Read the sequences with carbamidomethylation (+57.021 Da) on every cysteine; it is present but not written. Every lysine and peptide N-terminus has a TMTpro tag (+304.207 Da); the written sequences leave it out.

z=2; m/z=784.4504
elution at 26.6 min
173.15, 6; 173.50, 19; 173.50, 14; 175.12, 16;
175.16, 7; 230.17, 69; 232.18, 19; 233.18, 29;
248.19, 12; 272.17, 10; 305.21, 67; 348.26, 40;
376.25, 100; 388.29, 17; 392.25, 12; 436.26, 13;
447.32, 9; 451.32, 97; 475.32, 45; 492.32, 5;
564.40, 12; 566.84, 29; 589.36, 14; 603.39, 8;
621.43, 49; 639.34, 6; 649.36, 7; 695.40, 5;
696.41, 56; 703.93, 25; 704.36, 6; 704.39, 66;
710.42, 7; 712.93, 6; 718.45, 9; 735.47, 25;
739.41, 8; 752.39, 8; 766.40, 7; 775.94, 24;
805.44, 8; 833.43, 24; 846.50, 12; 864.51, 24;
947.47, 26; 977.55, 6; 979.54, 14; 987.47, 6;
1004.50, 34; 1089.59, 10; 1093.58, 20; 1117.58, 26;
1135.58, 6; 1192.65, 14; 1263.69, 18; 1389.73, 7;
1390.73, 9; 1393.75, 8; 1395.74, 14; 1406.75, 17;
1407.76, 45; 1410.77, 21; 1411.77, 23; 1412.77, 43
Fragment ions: {"376.25": "b_1", "451.32": "y_1", "305.21": "whole tag", "704.39": "b_4", "621.43": "y_3", "475.32": "b_2", "348.26": "a_1", "1004.50": "b_7", "947.47": "b_6", "1117.58": "b_8", "735.47": "y_4", "864.51": "y_5", "775.94": "p-NH3^2+", "833.43": "b_5", "1093.58": "y_7", "1192.65": "y_8", "589.36": "b_3", "979.54": "y_6", "564.40": "y_2", "846.50": "y_5-H2O", "1089.59": "a_8", "718.45": "y_4-NH3", "447.32": "a_2", "805.44": "a_5", "987.47": "b_7-NH3"}
Top hit: AVNDENGLK (confidence 0.99)
Modified residues: only the fixed ones
Chemical formula: C55[13C]14H116N14[15N]4O22
Monoisotopic mass: 1566.8863 Da
Cleavages seen: 8 of 8
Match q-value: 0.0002
Protein's organism: Rattus norvegicus

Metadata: Sample organism: Rattus norvegicus. Recorded for this sample: material: whole brain. The proteins underwent trypsin digestion. Precursors were fragmented using HCD; instrument: Orbitrap Fusion.